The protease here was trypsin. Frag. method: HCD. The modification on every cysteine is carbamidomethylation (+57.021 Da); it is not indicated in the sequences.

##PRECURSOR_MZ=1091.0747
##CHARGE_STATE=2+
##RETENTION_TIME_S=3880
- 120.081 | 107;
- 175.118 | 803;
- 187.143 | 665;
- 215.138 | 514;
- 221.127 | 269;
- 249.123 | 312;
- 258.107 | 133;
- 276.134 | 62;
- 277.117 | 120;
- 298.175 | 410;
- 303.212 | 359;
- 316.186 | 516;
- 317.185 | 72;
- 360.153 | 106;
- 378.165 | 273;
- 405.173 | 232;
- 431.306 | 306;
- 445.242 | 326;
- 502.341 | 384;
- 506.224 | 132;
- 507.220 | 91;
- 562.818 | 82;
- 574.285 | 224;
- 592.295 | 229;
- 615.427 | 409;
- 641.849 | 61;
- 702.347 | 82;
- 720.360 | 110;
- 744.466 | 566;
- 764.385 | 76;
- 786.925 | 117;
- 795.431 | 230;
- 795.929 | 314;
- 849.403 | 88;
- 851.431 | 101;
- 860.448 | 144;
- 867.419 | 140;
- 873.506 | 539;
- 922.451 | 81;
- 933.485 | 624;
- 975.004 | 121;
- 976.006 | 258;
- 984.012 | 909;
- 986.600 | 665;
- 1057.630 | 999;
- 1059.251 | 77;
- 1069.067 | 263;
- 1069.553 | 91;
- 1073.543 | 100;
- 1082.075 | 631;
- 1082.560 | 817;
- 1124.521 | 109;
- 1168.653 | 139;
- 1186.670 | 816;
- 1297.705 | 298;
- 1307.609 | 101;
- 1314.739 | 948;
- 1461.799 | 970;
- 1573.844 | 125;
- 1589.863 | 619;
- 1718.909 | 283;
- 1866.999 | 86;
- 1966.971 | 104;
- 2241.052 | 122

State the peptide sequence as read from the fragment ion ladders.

Given a precursor m/z of 1091.0747 and a charge of 2+, the neutral mass equals 2180.135 Da.

y ions in order from the C-terminus, measured from water plus a proton (19.018):
y1 175.118: +156.100 = R
y2 303.212: +128.094 = K
y3 431.306: +128.094 = K
y4 502.341: +71.035 = A
y5 615.427: +113.086 = L/I
y6 744.466: +129.039 = E
y7 873.506: +129.040 = E
y8 986.600: +113.094 = L/I
y9 1057.630: +71.030 = A
y10 1186.670: +129.040 = E
y11 1314.739: +128.069 = Q
y12 1461.799: +147.060 = F
y13 1589.863: +128.064 = Q
y14 1718.909: +129.046 = E
Last y -> MH+ (whole peptide): 462.23 = a gap of unknown composition

Here is the b series, read from the N-terminus and starting from a proton (1.007):
b2 215.138: +214.131 = possibly L/I + T (order not shown)
b3 316.186: +101.048 = T
b5 592.295: +276.109 = possibly E + F (order not shown)
b6 720.360: +128.065 = Q
b7 867.419: +147.059 = F
b9 1124.521: +257.102 = possibly A + W, or C(+57.02) + P, or E + Q (order not shown)

Between the cleavages of b 316.186 and y 1718.909, by the precursor mass: 147.05 = F

Reading, N- to C-terminus: [214.131 Da]TFEQFQEALEELAKKR (unresolved stretches are given as masses). Any L could be I.

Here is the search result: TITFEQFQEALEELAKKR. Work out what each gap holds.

- TI: calculated 214.132, observed 214.131
Calculated mass 2180.148 Da; observed 2180.135 Da.

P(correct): 0.99
Ions assigned: 175.118 y(1)+ | 303.212 y(2)+ | 431.306 y(3)+ | 502.341 y(4)+ | 615.427 y(5)+ | 744.466 y(6)+ | 873.506 y(7)+ | 986.600 y(8)+ | 1057.630 y(9)+ | 1186.670 y(10)+ | 1314.739 y(11)+ | 1461.799 y(12)+ | 1589.863 y(13)+ | 795.431 y(13)++ | 1718.909 y(14)+ | 933.485 y(15)++ | 984.012 y(16)++ | 215.138 b(2)+ | 316.186 b(3)+ | 592.295 b(5)+ | 720.360 b(6)+ | 867.419 b(7)+ | 1124.521 b(9)+ | 1168.653 y(10)-H2O+ | 1297.705 y(11)-NH3+ | 786.925 y(13)-NH3++ | 851.431 y(14)-NH3++ | 975.004 y(16)-H2O++ | 298.175 b(3)-H2O+ | 445.242 b(4)-H2O+ | 574.285 b(5)-H2O+ | 702.347 b(6)-H2O+ | 849.403 b(7)-H2O+ | 187.143 a(2)+ | 1082.075 precursor-H2O++ | 1082.560 precursor-NH3++ | 221.127 internal TF-CO | 249.123 internal TF | 258.107 internal EQ | 276.134 internal QF | 277.117 internal FE | 360.153 internal TFE-H2O | 378.165 internal TFE | 405.173 internal FEQ | 506.224 internal TFEQ | 120.081 F immonium | 795.929 y(13)++ isotope